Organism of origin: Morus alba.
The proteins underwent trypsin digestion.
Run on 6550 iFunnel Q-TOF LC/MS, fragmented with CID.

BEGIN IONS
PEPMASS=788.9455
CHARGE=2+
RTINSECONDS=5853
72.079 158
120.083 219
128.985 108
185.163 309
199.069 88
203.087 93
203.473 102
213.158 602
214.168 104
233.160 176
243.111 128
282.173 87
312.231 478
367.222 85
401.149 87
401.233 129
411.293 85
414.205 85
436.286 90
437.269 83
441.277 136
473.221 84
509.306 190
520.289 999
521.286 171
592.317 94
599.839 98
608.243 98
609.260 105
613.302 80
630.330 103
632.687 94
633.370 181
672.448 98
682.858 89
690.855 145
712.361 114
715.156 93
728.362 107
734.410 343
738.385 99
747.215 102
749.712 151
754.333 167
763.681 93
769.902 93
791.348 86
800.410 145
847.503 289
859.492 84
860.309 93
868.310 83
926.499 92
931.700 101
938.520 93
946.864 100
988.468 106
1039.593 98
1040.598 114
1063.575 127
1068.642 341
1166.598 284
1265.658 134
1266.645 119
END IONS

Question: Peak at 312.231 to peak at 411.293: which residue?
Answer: Peak-to-peak difference 99.062; matches valine (V), residue mass 99.068.

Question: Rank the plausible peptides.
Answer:
1. VLVVCSELTIPTFR	firm, 99%

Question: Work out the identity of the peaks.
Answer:
| m/z | ion |
|---|---|
| 520.289 | y4 |
| 633.370 | y5 |
| 734.410 | y6 |
| 847.503 | y7 |
| 1063.575 | y9 |
| 1166.598 | y10 |
| 1265.658 | y11 |
| 682.858 | y12(2+) |
| 213.158 | b2 |
| 312.231 | b3 |
| 411.293 | b4 |
| 712.361 | b7-H2O |
| 926.499 | b9-H2O |
| 1039.593 | b10-H2O |
| 185.163 | a2 |
| 72.079 | imm V |
| 120.083 | imm F |
| 1040.598 | b10-H2O+i |